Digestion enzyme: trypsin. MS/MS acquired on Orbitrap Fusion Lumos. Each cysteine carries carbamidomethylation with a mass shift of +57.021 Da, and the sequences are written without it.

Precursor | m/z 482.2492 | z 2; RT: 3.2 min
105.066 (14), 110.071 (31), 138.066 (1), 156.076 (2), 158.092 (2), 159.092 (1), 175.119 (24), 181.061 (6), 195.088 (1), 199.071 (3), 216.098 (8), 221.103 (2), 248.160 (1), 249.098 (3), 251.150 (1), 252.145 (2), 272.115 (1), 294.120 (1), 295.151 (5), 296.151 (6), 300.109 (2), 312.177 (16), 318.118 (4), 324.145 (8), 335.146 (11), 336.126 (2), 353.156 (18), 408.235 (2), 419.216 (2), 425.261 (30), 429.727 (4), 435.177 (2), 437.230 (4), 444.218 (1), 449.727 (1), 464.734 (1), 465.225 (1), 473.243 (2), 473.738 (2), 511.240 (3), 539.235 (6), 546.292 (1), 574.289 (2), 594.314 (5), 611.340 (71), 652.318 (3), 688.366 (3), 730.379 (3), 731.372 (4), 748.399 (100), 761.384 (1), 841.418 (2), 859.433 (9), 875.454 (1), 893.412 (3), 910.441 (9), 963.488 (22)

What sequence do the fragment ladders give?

The precursor, m/z 482.2492 with charge state 2+, has neutral mass 962.484 Da.

Beginning at water plus a proton (19.018), read the y ions from the C-terminus:
y1 175.119: +156.101 = R
y2 312.177: +137.058 = H
y3 425.261: +113.084 = L/I
y4 611.340: +186.079 = W
y5 748.399: +137.059 = H
Gap from the last y ion to MH+: 215.09 = a gap, perhaps N + T, or Q + S

b series (read from the N-terminus; start 1.007, a proton):
b2 216.098: +215.091 = a gap, perhaps N + T, or Q + S
b3 353.156: +137.058 = H
b4 539.235: +186.079 = W
b5 652.318: +113.083 = L/I
Going from the last b ion to the whole peptide (MH+ minus water): 293.16 = a gap, perhaps H + R

What the steps support is [215.091]HWLHR; they leave the rest open. Any L could be I.

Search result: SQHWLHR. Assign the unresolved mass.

215.091: SQ, 215.091 by calculation
Whole peptide: calculated 962.483 Da, measured 962.484.

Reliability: confident
Annotated peaks: y5 748.399; y4 611.340; immonium H 110.071; y3 425.261; y1 175.119; precursor 963.488; b3 353.156; y2 312.177; b3-H2O 335.146; y6-NH3 859.433; b2 216.098; internal HW 324.145; internal HW-CO 296.151; b4 539.235; y4-NH3 594.314; y2-NH3 295.151; y5-NH3 731.372; internal HWL 437.230; b5 652.318; b2-NH3 199.071; a4 511.240; internal HWLH 574.289; y3-NH3 408.235; precursor-NH3++ 473.738; b3-NH3 336.126; precursor-H2O++ 473.243; y1-NH3 158.092; immonium W 159.092; internal LH 251.150